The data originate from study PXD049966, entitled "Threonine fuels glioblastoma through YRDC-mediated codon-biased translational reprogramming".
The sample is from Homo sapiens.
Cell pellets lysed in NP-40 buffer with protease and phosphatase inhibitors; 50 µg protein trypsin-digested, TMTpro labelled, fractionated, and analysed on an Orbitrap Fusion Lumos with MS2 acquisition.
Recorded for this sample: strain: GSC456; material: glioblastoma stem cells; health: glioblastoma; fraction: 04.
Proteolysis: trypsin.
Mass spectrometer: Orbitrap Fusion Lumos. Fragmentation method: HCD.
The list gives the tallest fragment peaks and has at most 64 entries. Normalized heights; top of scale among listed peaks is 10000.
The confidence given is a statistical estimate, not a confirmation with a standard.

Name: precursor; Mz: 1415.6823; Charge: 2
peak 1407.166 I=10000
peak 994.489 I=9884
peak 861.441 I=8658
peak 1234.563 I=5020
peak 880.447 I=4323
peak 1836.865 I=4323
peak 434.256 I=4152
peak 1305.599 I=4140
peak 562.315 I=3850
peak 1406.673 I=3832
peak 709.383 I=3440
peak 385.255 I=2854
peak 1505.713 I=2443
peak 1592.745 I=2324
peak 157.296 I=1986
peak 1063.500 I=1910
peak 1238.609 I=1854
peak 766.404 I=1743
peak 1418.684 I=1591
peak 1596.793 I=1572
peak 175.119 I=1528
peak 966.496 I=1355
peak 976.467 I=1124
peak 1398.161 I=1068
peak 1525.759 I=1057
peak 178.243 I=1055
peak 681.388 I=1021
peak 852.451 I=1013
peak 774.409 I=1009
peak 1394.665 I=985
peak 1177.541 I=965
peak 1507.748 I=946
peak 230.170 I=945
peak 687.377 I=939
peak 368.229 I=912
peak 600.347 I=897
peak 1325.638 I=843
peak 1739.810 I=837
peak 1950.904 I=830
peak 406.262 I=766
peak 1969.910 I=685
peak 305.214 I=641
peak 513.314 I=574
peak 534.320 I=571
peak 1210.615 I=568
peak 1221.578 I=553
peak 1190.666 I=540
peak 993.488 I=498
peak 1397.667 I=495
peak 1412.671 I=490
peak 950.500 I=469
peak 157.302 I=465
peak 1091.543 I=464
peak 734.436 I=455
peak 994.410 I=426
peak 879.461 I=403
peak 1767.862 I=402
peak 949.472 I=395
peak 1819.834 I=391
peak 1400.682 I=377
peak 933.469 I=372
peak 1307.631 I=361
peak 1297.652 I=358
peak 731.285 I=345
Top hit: [+304.2071]-EQFGNNPFSSLAGNSDSSSSQPLR - very high
Mods: a TMTpro tag on the N-terminus; Elemental formula: C113[13C]7H185N33[15N]2O44; Error: +0.4 ppm; Explained intensity: 91%; Cleavages seen: 22 of 23; Protein match: Ubiquilin-4 (UBQLN4, Q9NRR5); Location: 299-322; Species: Homo sapiens; Measured neutral mass: 2829.350 Da; Residues the ladder does not order: P22-L23
Annotation: 175.12 y(1); 305.21 tag ion; 368.23 y(3)-NH3; 385.26 y(3); 406.26 a(1); 434.26 b(1); 513.31 y(4); 534.32 a(2); 562.32 b(2); 600.35 y(5); 681.39 a(3); 687.38 y(6); 709.38 b(3); 766.40 b(4); 774.41 y(7); 852.45 a(5); 861.44 y(8); 880.45 b(5); 966.50 a(6); 976.47 y(9); 994.49 b(6); 1063.50 y(10); 1091.54 b(7); 1177.54 y(11); 1210.62 a(8); 1221.58 b(8)-NH3; 1234.56 y(12); 1238.61 b(8); 1297.65 a(9); 1305.60 y(13); 1307.63 b(9)-H2O; 1325.64 b(9); 1394.67 b(10)-H2O; 1400.68 y(14)-H2O; 1406.67 p-H2O++; 1407.17 p-NH3++; 1412.67 b(10); 1418.68 y(14); 1505.71 y(15); 1507.75 b(11)-H2O; 1525.76 b(11); 1592.75 y(16); 1596.79 b(12); 1739.81 y(17); 1767.86 b(14); 1819.83 y(18)-NH3; 1836.87 y(18); 1950.90 y(19); 1969.91 b(16)